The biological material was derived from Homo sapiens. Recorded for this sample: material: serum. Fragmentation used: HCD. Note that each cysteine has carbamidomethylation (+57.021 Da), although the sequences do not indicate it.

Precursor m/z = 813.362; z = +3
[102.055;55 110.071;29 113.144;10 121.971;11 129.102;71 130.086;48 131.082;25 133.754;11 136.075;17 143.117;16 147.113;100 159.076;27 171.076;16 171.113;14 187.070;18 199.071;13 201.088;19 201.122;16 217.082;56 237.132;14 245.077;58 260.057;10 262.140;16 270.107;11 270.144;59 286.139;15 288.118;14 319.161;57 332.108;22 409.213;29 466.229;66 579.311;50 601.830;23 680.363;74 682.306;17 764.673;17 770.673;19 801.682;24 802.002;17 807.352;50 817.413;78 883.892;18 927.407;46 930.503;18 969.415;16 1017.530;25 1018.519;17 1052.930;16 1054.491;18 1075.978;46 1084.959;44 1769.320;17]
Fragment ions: 147.113 y1 +K; 262.140 y2 +D; 319.161 y3 +G; 466.229 y4 +F; 579.311 y5 +L; 680.363 y6 +T; 817.413 y7 +H; 409.213 y7²⁺; 930.503 y8 +L; 1017.530 y9 +S; 129.102 y1-H2O; 130.086 y1-NH3; 807.352 precursor-H2O³⁺; 131.082 internal SA-CO; 143.117 internal VA-CO; 159.076 internal SA; 171.113 internal VA; 187.070 internal AD; 199.071 internal ES-H2O; 201.088 internal AE; 201.122 internal SL; 217.082 internal ES; 245.077 internal DE; 270.107 internal ESA-H2O; 286.139 internal VAD; 288.118 internal ESA; 332.108 internal DES; 102.055 E immonium; 110.071 H immonium
Interpretation: (+42.01)-CVADESAENCDKSLHTLFGDK [probable, 90%]
PTMs: acetylation on the N-terminus
Monoisotopic mass: 2437.0526 Da
Matched intensity: 68%
Cleavages seen: 9 of 20
Protein match: Albumin (ALB, P02768)
Location: 77-97
Species: Homo sapiens
Observed mass: 2437.064 Da
Residues the ladder does not order: C1-K12